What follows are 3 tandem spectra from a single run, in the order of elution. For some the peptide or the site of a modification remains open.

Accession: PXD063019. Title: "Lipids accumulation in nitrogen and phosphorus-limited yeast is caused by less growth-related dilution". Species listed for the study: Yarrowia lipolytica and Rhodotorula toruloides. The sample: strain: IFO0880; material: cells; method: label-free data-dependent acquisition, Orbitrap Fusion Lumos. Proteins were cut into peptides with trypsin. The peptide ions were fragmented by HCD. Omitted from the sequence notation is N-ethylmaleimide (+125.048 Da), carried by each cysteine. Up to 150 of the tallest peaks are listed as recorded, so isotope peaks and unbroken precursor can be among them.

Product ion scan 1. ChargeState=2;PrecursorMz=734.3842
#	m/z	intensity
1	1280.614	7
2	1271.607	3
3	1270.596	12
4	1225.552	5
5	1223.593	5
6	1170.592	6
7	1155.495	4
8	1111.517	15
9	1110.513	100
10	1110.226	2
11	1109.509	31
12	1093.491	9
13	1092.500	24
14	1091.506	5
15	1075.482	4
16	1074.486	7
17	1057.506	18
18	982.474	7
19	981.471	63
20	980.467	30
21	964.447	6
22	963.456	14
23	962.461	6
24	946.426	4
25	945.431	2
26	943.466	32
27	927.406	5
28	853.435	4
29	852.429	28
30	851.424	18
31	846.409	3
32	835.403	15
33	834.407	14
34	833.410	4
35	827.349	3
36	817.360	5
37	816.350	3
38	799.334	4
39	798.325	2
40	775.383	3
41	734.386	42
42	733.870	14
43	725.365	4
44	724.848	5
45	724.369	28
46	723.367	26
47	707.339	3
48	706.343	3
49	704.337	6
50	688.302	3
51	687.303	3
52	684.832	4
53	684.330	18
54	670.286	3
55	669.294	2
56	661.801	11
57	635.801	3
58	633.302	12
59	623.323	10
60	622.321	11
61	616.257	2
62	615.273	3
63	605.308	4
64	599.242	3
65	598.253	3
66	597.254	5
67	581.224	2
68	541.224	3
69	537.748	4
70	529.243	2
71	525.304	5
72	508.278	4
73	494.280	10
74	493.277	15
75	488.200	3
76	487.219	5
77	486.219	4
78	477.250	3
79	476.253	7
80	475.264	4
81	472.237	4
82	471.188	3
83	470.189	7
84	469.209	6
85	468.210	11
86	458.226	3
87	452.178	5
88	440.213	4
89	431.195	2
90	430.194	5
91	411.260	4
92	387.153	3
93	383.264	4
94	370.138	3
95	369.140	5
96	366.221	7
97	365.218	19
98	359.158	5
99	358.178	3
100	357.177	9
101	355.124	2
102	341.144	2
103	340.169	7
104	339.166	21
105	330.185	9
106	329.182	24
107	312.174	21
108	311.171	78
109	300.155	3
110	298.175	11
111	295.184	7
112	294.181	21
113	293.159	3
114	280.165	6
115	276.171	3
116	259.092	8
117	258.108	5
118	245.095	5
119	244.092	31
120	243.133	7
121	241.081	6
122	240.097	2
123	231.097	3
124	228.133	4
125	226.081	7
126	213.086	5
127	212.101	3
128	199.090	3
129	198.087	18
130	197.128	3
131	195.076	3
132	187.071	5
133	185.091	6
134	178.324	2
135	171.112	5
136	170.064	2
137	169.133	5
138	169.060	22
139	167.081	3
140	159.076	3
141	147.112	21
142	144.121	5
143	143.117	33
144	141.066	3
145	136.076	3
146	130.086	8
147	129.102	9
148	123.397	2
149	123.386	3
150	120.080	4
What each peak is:
147.112 y1
633.302 y6
704.337 y7
775.383 y8
846.409 y9
943.466 y10
472.237 y10(2+)
1057.506 y11
1170.592 y12
185.091 b2
298.175 b3
411.260 b4
525.304 b5
129.102 y1-H2O
130.086 y1-NH3
687.303 y7-NH3
167.081 b2-H2O
280.165 b3-H2O
508.278 b5-NH3
383.264 a4
734.386 p(2+)
688.302 y7-NH3 isotope
Possible peptides: {"PSIINPAAAPMSNGK": "highly likely"}
Elemental formula: C63H106N18O20S | Cleavages seen: 9 of 14 | Termini: one end was not made by the enzyme | Residues the ladder does not order: P1-S2, P10-G14

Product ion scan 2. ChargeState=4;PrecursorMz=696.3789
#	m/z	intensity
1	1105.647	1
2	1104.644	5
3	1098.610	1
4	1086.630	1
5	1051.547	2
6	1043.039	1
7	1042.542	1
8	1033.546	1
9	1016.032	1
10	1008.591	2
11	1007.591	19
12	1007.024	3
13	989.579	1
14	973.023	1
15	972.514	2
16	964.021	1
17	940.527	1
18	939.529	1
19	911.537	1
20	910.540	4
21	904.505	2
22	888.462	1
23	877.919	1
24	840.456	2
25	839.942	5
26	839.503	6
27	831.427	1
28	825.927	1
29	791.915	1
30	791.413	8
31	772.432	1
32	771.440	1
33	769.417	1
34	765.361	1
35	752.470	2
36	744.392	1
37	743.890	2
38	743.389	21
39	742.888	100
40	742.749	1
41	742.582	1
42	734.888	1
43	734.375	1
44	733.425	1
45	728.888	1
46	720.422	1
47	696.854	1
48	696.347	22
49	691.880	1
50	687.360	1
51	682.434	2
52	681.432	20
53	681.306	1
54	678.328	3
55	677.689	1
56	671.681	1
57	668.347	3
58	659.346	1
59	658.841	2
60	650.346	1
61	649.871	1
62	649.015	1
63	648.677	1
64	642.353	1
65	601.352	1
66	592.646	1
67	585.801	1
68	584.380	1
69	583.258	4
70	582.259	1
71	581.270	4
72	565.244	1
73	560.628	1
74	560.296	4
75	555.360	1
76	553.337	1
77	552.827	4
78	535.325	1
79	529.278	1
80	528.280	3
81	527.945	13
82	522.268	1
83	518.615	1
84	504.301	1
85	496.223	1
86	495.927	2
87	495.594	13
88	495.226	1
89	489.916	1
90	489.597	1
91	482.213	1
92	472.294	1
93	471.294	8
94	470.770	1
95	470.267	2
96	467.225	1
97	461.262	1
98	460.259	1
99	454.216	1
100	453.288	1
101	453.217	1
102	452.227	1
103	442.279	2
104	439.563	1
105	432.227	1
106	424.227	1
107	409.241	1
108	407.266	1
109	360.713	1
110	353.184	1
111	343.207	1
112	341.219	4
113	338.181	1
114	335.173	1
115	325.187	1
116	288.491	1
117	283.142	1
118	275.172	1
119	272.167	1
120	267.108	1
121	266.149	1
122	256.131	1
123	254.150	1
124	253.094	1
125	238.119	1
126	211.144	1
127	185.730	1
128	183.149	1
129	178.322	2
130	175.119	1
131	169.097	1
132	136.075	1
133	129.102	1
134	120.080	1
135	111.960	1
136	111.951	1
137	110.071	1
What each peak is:
275.172 y3
471.294 y5
584.380 y6
681.432 y7
341.219 y7(2+)
752.470 y8
839.503 y9
910.540 y10
1007.591 y11
504.301 y11(2+)
1104.644 y12
552.827 y12(2+)
601.352 y13(2+)
452.227 b4
581.270 b5
678.328 b6
765.361 b7
467.225 b9(2+)
658.841 b12(2+)
439.563 b12(3+)
742.888 b14(2+)
495.594 b14(3+)
791.413 b15(2+)
527.945 b15(3+)
839.942 b16(2+)
560.296 b16(3+)
888.462 b17(2+)
592.646 b17(3+)
972.514 b19(2+)
648.677 b19(3+)
1016.032 b20(2+)
677.689 b20(3+)
1051.547 b21(2+)
129.102 y1-H2O
989.579 y11-H2O
1086.630 y12-H2O
734.375 b14-NH3(2+)
831.427 b16-NH3(2+)
1007.024 b20-H2O(2+)
1042.542 b21-H2O(2+)
691.880 p-H2O(4+)
169.097 internal PA
183.149 internal PL-CO
211.144 internal PL
238.119 internal SPA-H2O
254.150 internal PVG
256.131 internal SPA
266.149 internal PAP
267.108 internal HE
283.142 internal PAN
325.187 internal PVGA
353.184 internal PSPA
407.266 internal PLPV
460.259 internal PAPPP
535.325 internal PLPVGA
110.071 Imm-H
472.294 y5 isotope
495.927 b14(3+) isotope
528.280 b15(3+) isotope
560.628 b16(3+) isotope
649.015 b19(3+) isotope
659.346 b12(2+) isotope
682.434 y7 isotope
743.389 b14(2+) isotope
743.890 b14(2+) 2nd isotope
744.392 b14(2+) 3rd isotope
791.915 b15(2+) isotope
911.537 y10 isotope
973.023 b19(2+) isotope
1008.591 y11 isotope
1043.039 b21-H2O(2+) isotope
1105.647 y12 isotope
Possible peptides: {"SNLHEPSPANLRPAPPPPASAPLPVGAK": "highly likely"}
Elemental formula: C125H200N36O36 | Cleavages seen: 17 of 27 | Residues the ladder does not order: S1-H4, P8-A9, N10-R12, P13-A14, P24-V25, G26-K28

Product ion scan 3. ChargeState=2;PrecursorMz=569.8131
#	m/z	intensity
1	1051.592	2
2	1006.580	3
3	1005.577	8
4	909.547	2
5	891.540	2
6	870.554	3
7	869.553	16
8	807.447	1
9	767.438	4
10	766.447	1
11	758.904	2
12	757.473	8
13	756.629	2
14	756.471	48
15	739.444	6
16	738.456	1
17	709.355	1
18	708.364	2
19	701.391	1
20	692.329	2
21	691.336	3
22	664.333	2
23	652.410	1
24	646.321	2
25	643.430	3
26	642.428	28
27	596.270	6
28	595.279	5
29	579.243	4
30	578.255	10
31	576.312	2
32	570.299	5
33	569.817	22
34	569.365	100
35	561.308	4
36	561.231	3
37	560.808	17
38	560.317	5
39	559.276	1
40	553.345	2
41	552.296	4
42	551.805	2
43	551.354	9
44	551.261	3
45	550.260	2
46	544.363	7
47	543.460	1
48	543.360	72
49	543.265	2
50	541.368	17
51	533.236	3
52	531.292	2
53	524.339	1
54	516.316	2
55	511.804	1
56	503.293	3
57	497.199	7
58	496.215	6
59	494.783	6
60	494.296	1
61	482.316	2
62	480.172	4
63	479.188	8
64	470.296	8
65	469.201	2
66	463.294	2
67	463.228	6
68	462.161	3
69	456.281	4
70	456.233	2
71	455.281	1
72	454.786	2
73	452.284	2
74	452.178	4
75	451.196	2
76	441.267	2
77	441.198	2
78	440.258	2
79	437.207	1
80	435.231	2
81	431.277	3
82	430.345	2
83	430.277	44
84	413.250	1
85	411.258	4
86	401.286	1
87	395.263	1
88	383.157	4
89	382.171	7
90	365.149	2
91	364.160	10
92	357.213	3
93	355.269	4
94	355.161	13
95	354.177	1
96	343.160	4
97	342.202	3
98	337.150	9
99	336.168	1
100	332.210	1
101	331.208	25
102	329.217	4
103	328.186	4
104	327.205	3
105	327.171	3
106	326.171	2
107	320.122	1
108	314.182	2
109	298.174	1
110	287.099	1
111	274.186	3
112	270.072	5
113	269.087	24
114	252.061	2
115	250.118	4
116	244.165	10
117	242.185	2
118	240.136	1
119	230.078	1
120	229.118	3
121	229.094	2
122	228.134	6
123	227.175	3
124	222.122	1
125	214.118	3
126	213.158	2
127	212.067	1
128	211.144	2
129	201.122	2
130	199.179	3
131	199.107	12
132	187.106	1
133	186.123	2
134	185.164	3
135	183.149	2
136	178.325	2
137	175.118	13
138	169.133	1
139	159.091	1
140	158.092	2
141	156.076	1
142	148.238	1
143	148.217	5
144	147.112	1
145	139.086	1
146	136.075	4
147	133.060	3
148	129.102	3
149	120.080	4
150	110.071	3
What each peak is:
175.118 y1
274.186 y2
331.208 y3
430.277 y4
543.360 y5
642.428 y6
756.471 y7
869.553 y8
270.072 b3
383.157 b4
497.199 b5
596.270 b6
709.355 b7
158.092 y1-NH3
314.182 y3-NH3
413.250 y4-NH3
739.444 y7-NH3
909.547 y9-NH3
455.281 y9-NH3(2+)
252.061 b3-H2O
365.149 b4-H2O
479.188 b5-H2O
480.172 b5-NH3
578.255 b6-H2O
579.243 b6-NH3
691.336 b7-H2O
692.329 b7-NH3
355.161 a4
469.201 a5
560.808 p-H2O(2+)
569.817 p(2+)
185.164 internal VI-CO
186.123 internal NV-CO
213.158 internal VI
214.118 internal NV
228.134 internal LN
327.205 internal LNV
382.171 internal N[Ammonia-loss]GLN
332.210 y3 isotope
431.277 y4 isotope
544.363 y5 isotope
561.308 p-H2O(2+) isotope
643.430 y6 isotope
757.473 y7 isotope
870.554 y8 isotope
Possible peptides: {"DN[Ammonia-loss]GLNVIVGVR": "more likely than not"}